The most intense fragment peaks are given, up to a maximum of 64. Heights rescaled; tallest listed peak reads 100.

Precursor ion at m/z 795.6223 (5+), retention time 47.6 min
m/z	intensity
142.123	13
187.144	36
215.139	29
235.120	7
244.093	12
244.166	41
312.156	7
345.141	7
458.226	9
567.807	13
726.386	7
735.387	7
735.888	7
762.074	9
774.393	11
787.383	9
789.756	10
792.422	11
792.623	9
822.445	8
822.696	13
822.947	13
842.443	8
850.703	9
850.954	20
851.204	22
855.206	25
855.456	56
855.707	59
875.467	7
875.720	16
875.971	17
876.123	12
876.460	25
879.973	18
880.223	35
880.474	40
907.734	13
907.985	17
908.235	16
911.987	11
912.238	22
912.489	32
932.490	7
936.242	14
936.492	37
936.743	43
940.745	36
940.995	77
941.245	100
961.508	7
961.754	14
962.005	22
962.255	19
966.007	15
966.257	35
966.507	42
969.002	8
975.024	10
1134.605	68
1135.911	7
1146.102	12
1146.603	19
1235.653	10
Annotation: y2 +PK = 244.166, y10 = 1134.605, y10++ = 567.807, y11 +T = 1235.653, y13++ +PH = 735.387, b2 +LT = 215.139, b4 +DQ = 458.226, b20++ = 1146.603, b3-H2O = 312.156, a2 = 187.144, y13++ isotope = 735.888
Suggested sequence: LTDQVMQNPRVLAALQERLDNVPHTPSSYIETLPK, low
Precursor neutral mass: 3973.075 Da

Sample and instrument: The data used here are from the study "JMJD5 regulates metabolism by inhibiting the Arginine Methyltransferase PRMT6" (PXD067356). The study's record names Homo sapiens and Mus musculus. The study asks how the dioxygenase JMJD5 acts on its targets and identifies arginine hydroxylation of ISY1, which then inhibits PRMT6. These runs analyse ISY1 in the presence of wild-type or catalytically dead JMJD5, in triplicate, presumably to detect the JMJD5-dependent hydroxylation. The sample: genotype: JMJD5 catalytically dead mutant. Peptides were generated by digestion with trypsin. Measured on Orbitrap Fusion Lumos (HCD).